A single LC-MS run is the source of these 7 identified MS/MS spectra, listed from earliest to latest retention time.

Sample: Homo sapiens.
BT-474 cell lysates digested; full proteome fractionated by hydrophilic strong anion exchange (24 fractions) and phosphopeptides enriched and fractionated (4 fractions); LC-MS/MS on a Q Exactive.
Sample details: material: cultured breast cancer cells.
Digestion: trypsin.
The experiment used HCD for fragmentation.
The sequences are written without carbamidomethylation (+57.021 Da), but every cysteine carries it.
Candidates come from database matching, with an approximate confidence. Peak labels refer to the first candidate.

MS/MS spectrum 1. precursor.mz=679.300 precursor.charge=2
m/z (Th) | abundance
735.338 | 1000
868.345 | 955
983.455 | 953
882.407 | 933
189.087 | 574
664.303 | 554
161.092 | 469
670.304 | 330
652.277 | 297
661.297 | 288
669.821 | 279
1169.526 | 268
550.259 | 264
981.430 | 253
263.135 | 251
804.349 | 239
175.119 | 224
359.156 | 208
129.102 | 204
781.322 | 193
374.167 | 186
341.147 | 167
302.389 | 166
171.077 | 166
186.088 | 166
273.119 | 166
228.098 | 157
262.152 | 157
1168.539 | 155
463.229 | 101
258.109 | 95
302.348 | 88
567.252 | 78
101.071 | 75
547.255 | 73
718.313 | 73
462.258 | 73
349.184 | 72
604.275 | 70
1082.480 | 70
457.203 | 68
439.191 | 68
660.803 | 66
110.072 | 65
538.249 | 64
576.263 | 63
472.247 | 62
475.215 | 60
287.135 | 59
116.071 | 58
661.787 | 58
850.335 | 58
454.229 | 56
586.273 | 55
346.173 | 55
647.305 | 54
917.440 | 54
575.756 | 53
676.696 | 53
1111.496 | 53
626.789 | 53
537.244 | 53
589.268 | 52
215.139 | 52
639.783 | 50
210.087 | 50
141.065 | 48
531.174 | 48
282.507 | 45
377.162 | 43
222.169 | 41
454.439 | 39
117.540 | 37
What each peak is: immonium Q at 101.071 | a2 at 161.092 | b2-H2O at 171.077 | y1 at 175.119 | int. GQ at 186.088 | b2 at 189.087 | b3-H2O at 228.098 | y2 at 262.152 | int. SGQ at 273.119 | int. GQT at 287.135 | a4 at 346.173 | y3 at 349.184 | b4 at 374.167 | b5-H2O at 457.203 | y4 at 463.229 | b5 at 475.215 | y10-H2O++ at 547.255 | y5 at 550.259 | y11-NH3++ at 576.263 | b6-H2O at 604.275 | y6 at 664.303 | p-NH3++ at 670.304 | y7-NH3 at 718.313 | y7 at 735.338 | y8 at 882.407 | y9 at 983.455 | y11 at 1168.539
Interpretation: TSGQTFANSNSSR with an M+1 precursor
Confidence: 0.90

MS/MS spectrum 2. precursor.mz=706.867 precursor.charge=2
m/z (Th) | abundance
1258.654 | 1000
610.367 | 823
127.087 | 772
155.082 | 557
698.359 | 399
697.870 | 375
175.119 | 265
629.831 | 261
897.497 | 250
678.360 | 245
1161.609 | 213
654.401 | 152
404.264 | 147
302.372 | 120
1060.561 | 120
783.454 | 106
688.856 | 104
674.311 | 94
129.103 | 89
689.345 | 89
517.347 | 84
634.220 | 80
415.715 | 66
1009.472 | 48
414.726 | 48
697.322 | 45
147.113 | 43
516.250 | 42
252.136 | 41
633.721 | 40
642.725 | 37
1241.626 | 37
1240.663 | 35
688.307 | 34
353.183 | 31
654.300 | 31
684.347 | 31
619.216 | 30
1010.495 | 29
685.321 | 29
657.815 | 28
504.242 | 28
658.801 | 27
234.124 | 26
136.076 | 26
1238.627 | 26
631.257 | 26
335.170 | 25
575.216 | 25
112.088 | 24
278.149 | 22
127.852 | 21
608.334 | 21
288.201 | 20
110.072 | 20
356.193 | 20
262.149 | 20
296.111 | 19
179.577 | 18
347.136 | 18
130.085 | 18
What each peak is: immonium H at 110.072 | immonium R-NH3 at 112.088 | a2 at 127.087 | immonium Y at 136.076 | b2 at 155.082 | y1 at 175.119 | b3-H2O at 234.124 | b3 at 252.136 | b4-H2O at 335.170 | b4 at 353.183 | y3 at 404.264 | b5 at 516.250 | y4 at 517.347 | y10++ at 629.831 | y5 at 654.401 | y11++ at 678.360 | p-H2O++ at 697.870 | p-NH3++ at 698.359 | y6 at 783.454 | y7 at 897.497 | b9 at 1009.472 | y8 at 1060.561 | y9 at 1161.609 | b11 at 1238.627 | y10-H2O at 1240.663 | y10-NH3 at 1241.626 | y10 at 1258.654
Interpretation: GPPTYNEHITKR
Confidence: 0.99

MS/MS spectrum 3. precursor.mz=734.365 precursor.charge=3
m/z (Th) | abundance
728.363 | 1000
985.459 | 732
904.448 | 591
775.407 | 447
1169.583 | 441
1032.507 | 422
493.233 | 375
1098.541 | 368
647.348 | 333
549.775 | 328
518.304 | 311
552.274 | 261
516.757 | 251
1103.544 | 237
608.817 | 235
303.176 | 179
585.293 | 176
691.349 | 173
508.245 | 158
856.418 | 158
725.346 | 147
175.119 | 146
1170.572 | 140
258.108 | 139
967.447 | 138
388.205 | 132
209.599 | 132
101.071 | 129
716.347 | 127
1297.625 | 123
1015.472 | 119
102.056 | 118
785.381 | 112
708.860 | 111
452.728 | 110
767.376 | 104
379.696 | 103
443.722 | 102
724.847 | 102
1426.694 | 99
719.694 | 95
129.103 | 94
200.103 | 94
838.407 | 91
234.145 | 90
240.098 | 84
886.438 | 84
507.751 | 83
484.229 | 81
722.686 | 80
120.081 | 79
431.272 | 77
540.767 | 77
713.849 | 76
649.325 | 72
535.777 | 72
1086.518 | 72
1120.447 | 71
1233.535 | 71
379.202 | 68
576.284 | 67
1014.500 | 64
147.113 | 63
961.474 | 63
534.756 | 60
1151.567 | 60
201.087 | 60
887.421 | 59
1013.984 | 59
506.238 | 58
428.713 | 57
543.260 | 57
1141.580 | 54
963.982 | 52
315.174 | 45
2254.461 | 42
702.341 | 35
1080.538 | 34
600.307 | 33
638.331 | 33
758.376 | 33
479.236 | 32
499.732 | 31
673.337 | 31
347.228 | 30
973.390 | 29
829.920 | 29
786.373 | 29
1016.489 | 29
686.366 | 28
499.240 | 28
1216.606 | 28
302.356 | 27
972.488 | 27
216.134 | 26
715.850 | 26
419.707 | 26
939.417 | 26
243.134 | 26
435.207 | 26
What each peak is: immonium Q at 101.071 | a1 at 102.056 | y1 at 175.119 | int. AQ at 200.103 | int. EA at 201.087 | int. SK at 216.134 | b2-H2O at 240.098 | int. LE at 243.134 | b2 at 258.108 | y2 at 303.176 | y5-H2O++ at 315.174 | y6-H2O++ at 379.202 | y6-NH3++ at 379.696 | y6++ at 388.205 | b7-H2O++ at 419.707 | b7++ at 428.713 | y3 at 431.272 | y7-H2O++ at 443.722 | y7++ at 452.728 | b8-H2O++ at 484.229 | b8++ at 493.233 | y8-H2O++ at 507.751 | y8-NH3++ at 508.245 | y8++ at 516.757 | y4 at 518.304 | b9-H2O++ at 540.767 | b9++ at 549.775 | y9++ at 552.274 | b10-H2O++ at 576.284 | b10++ at 585.293 | y10-NH3++ at 600.307 | y10++ at 608.817 | b5-H2O at 638.331 | y5 at 647.348 | b11++ at 649.325 | y11++ at 673.337 | y17+++ at 691.349 | y12++ at 708.860 | b12++ at 713.849 | p-H2O+++ at 728.363 | y6-NH3 at 758.376 | b6-H2O at 767.376 | y6 at 775.407 | b6 at 785.381 | y14++ at 829.920 | b7-H2O at 838.407 | b7 at 856.418 | y7-H2O at 886.438 | y7-NH3 at 887.421 | y7 at 904.448 | y16-NH3++ at 963.982 | b8-H2O at 967.447 | y16++ at 972.488 | b8 at 985.459 | b17++ at 1013.984 | y8-H2O at 1014.500 | y8-NH3 at 1015.472 | y8 at 1032.507 | b9-H2O at 1080.538 | y9-NH3 at 1086.518 | b9 at 1098.541 | y9 at 1103.544 | a10 at 1141.580 | b10-H2O at 1151.567 | b10 at 1169.583 | b11 at 1297.625 | b12 at 1426.694
Interpretation: EQERLEAELAQEQESKQR
Confidence: 0.99

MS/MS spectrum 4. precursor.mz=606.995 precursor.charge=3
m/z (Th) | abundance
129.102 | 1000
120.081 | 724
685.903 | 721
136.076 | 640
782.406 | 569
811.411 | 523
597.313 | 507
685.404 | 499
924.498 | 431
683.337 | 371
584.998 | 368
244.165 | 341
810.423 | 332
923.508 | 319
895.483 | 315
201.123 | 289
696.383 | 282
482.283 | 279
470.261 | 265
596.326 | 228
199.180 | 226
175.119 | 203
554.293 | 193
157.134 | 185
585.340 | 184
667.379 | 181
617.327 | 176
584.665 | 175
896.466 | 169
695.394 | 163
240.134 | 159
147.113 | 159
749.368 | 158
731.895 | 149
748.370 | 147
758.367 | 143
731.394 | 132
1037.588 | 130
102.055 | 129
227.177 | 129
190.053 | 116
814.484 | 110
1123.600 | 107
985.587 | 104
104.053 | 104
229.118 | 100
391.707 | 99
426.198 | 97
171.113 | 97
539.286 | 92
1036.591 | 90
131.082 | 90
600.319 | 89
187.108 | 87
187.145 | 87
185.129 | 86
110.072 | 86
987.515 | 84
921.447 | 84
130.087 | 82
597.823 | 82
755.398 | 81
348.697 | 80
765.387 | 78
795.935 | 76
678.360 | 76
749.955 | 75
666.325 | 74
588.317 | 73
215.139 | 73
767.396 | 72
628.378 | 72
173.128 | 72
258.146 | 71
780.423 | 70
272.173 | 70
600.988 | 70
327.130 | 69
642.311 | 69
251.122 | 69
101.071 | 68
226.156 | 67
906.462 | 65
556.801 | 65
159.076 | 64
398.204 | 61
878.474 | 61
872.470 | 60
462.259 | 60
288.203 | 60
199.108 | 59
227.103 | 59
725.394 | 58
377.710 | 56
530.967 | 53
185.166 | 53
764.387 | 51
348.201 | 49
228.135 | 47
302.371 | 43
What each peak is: immonium H at 110.072 | y1 at 175.119 | a2 at 201.123 | b2 at 229.118 | y2 at 288.203 | int. PDN at 327.130 | y6++ at 348.697 | b7++ at 391.707 | int. PDNV at 426.198 | y4 at 482.283 | int. PDNVL at 539.286 | y5 at 597.313 | p-H2O+++ at 600.988 | y11-NH3++ at 617.327 | b6 at 683.337 | y6 at 696.383 | y13++ at 731.895 | b7-H2O at 764.387 | b7-NH3 at 765.387 | b7 at 782.406 | y14++ at 795.935 | y7 at 811.411 | b8-NH3 at 878.474 | b8 at 895.483 | y8 at 924.498 | y9 at 1037.588 | b10 at 1123.600
Interpretation: DIKPDNVLLDVN[Deamidated]GHIR
Confidence: 0.95

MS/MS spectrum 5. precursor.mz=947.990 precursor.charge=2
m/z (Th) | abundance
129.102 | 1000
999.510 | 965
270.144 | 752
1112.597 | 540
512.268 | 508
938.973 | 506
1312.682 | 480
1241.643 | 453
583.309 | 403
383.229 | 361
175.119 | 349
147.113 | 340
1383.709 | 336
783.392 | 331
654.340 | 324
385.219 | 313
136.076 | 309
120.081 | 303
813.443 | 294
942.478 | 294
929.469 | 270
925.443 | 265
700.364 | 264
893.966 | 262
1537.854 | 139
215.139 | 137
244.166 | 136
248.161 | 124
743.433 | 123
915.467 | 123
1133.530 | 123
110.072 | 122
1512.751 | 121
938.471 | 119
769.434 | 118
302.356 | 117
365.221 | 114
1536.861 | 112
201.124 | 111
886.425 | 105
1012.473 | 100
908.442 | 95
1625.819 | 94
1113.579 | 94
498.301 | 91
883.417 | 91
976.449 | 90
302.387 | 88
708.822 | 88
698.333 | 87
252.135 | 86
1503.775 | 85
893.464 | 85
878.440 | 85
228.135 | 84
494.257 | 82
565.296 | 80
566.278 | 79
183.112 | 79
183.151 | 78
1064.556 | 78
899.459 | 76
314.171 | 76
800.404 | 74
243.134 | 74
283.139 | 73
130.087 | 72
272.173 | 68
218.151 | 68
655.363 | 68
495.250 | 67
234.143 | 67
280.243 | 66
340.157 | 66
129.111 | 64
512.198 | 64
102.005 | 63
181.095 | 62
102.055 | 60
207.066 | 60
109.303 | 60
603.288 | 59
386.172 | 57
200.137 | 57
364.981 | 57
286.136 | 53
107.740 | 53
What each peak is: immonium E at 102.055 | immonium H at 110.072 | y1-H2O at 129.102 | y1-NH3 at 130.087 | y1 at 147.113 | int. IS-H2O at 183.112 | int. NL-CO at 200.137 | int. IS at 201.124 | int. LE-CO at 215.139 | int. NL at 228.135 | int. LE at 243.134 | y2 at 248.161 | b2-H2O at 252.135 | b2 at 270.144 | int. LEA at 314.171 | b3-H2O at 365.221 | b3 at 383.229 | y3 at 385.219 | b4-H2O at 494.257 | b4-NH3 at 495.250 | y4 at 498.301 | b4 at 512.268 | b5-H2O at 565.296 | b5-NH3 at 566.278 | b5 at 583.309 | b6 at 654.340 | y6 at 700.364 | b7 at 783.392 | y7 at 813.443 | p-H2O++ at 938.973 | y8 at 942.478 | y9 at 999.510 | y10 at 1112.597 | y11 at 1241.643 | y12 at 1312.682 | y13 at 1383.709 | y14 at 1512.751 | y15 at 1625.819
Interpretation: [Acetyl]-INLEAAELGEISDIHTK
Confidence: 0.99

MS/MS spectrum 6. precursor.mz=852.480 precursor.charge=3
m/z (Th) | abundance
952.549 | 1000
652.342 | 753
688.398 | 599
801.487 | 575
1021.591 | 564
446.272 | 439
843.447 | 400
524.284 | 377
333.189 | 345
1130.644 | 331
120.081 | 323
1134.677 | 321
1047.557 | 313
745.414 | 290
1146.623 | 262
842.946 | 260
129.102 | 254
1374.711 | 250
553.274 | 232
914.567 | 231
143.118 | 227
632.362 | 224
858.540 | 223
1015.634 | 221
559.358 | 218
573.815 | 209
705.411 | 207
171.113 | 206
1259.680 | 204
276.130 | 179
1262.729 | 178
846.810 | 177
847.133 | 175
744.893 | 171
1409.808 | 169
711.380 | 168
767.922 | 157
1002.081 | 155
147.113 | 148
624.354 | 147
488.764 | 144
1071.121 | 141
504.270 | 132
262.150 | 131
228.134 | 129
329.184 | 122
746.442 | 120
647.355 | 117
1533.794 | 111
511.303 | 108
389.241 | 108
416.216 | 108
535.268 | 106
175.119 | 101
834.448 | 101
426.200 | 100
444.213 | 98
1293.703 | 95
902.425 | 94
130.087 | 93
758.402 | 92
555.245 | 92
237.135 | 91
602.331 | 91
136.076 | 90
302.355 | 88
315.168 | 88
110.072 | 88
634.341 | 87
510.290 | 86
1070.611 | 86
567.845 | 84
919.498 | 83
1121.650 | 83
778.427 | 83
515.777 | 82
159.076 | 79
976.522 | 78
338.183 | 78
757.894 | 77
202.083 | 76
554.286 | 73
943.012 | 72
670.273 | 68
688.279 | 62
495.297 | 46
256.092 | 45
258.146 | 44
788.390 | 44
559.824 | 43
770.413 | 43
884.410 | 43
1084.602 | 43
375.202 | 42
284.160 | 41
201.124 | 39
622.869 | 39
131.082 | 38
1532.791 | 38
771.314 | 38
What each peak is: immonium H at 110.072 | immonium F at 120.081 | y1-H2O at 129.102 | y1-NH3 at 130.087 | immonium Y at 136.076 | int. GI-CO at 143.118 | y1 at 147.113 | int. GI at 171.113 | int. SL at 201.124 | b2 at 202.083 | int. GIG at 228.134 | int. HV at 237.135 | y2-H2O at 258.146 | b3 at 315.168 | int. THV at 338.183 | b7++ at 375.202 | y3 at 389.241 | b4 at 416.216 | b10++ at 488.764 | int. PGIGAV at 495.297 | y4 at 504.270 | y8++ at 511.303 | b11-NH3++ at 515.777 | b11++ at 524.284 | b5-H2O at 535.268 | b5 at 553.274 | y9++ at 567.845 | b12++ at 573.815 | y10-H2O++ at 622.869 | y5 at 632.362 | b6-H2O at 634.341 | b13++ at 647.355 | b6 at 652.342 | y11++ at 705.411 | b14++ at 711.380 | b15++ at 767.922 | p-NH3+++ at 846.810 | y7 at 858.540 | b9 at 919.498 | y17++ at 952.549 | b10 at 976.522 | y18++ at 1002.081 | y8 at 1021.591 | b11 at 1047.557 | y19++ at 1070.611 | y19++ 13C at 1071.121 | y9 at 1134.677 | b12 at 1146.623 | y10 at 1262.729 | b13 at 1293.703 | y11 at 1409.808
Interpretation: NSLTHVPGIGAVFQIYIIKDLEK
Confidence: 0.99

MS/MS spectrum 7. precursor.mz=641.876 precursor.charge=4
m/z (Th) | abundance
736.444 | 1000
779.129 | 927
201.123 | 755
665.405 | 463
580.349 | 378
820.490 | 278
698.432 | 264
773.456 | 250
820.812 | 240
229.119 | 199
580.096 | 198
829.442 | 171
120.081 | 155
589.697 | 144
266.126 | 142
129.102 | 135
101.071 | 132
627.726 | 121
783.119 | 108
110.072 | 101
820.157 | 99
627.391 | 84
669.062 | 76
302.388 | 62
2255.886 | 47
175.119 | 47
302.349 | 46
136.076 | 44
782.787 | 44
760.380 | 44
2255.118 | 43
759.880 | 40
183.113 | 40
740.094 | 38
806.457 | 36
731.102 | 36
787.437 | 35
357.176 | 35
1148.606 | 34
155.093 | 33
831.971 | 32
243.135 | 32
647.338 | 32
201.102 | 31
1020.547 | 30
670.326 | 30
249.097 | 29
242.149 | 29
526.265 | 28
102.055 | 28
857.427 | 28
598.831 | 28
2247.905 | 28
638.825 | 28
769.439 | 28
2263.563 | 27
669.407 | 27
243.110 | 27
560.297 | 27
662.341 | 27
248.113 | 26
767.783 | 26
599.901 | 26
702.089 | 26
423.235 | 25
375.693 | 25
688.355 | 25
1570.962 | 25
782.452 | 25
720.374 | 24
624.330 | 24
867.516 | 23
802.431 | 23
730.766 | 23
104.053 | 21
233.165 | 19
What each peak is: immonium Q at 101.071 | immonium F at 120.081 | y1 at 175.119 | a2 at 201.123 | b2 at 229.119 | int. LQ at 242.149 | int. QN at 243.110 | b3 at 357.176 | y15+++ at 589.697 | y16+++ at 627.391 | y16+++ 13C at 627.726 | y17+++ at 665.405 | y18+++ at 698.432 | y19+++ at 736.444 | y20+++ at 779.129
Interpretation: DLQNVNITLRILFRPVASQLPR with an M+1 precursor
Confidence: 0.90